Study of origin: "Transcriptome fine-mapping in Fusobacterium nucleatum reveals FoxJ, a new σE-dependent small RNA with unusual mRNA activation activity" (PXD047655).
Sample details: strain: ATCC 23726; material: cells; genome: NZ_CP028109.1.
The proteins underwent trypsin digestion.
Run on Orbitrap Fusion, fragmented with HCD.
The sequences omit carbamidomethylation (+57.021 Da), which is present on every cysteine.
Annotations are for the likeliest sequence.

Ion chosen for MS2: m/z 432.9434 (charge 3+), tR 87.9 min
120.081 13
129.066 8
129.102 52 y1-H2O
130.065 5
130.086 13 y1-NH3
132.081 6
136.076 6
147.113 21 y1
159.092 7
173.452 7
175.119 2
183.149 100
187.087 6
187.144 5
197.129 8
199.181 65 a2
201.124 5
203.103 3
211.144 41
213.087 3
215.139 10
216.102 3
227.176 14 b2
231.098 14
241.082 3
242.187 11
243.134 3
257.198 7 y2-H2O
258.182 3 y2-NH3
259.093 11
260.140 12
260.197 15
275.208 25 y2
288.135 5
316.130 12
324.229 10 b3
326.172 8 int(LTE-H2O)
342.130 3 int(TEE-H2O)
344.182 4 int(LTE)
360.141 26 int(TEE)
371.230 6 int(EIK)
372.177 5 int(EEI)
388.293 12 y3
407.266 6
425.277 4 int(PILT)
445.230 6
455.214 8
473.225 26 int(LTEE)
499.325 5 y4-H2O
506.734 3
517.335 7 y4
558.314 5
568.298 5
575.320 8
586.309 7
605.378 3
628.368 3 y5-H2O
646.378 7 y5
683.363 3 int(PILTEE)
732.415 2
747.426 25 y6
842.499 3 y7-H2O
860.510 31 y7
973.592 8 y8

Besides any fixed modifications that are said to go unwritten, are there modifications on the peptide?
No, none.

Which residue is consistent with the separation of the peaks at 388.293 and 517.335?
Delta = 129.042; match: glutamate (E) (residue mass 129.043).

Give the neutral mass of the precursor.
It comes to 1295.808 Da, via (m/z − 1.00728) × 3.

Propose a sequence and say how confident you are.
ILPILTEEIKK - firm

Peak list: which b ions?
b2 and b3.

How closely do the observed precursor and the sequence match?
We calculate m/z 432.9428, so the error is +1.5 ppm.